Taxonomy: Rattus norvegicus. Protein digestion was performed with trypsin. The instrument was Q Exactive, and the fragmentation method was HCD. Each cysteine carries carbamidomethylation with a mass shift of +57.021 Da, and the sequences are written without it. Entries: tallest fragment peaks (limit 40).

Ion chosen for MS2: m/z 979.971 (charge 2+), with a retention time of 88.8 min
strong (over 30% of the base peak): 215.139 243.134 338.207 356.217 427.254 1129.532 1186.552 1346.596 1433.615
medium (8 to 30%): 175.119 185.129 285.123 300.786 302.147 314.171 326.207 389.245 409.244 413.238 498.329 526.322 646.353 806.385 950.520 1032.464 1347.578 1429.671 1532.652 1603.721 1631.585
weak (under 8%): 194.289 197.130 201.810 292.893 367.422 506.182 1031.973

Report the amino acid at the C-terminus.
R = arginine.

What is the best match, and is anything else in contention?
EIIAVSCGPPQ(+0.98)CQETIR
Assignment confidence: 95%
Other contenders: none close

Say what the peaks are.
175.119: y1
185.129: int IA
215.139: a2
243.134: b2
338.207: b3-H2O
356.217: b3
389.245: y3
409.244: b4-H2O
427.254: b4
498.329: a5
526.322: b5
646.353: y5
806.385: y6
1129.532: y9
1186.552: y10
1346.596: y11
1433.615: y12
1603.721: y14